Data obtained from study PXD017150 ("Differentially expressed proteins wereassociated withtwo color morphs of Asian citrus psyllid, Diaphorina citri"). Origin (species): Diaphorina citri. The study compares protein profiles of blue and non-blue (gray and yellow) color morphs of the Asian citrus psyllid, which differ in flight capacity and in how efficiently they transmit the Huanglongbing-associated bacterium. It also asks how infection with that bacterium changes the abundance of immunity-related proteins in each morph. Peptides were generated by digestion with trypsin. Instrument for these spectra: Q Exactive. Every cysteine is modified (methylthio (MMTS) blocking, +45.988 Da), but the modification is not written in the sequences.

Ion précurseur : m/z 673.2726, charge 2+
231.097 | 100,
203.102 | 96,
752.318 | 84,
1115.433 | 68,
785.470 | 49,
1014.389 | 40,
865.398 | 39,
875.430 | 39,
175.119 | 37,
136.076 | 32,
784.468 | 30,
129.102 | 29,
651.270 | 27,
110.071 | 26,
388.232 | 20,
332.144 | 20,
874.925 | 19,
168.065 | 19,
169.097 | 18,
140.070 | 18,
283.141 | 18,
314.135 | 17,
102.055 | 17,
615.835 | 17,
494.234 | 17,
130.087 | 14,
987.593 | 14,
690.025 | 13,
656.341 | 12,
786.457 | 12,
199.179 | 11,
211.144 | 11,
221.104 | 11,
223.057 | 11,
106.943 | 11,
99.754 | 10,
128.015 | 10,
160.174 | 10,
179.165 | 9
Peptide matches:
#1 TETCLTNCVNR, 99%
Chemical formula: C50H88N16O19S4; Calculated mass: 1344.5294 Da; Precursor mass error: +0.9 ppm; Explained intensity: 54%; Bond coverage: 7 of 10; Source protein: Mitochondrial import inner membrane translocase subunit (LOC103511040, A0A1S3D442); Organism: Diaphorina citri; Measured neutral mass: 1344.531 Da; Stretches of unproven order: T1-E2, N7-C8, V9-N10
Assigned peaks:
* 175.119 = y1+
* 388.232 = y3+
* 651.270 = y5+
* 752.318 = y6+
* 865.398 = y7+
* 1014.389 = y8+
* 1115.433 = y9+
* 231.097 = b2+
* 332.144 = b3+
* 314.135 = b3-H2O+
* 203.102 = a2+
* 102.055 = imm. E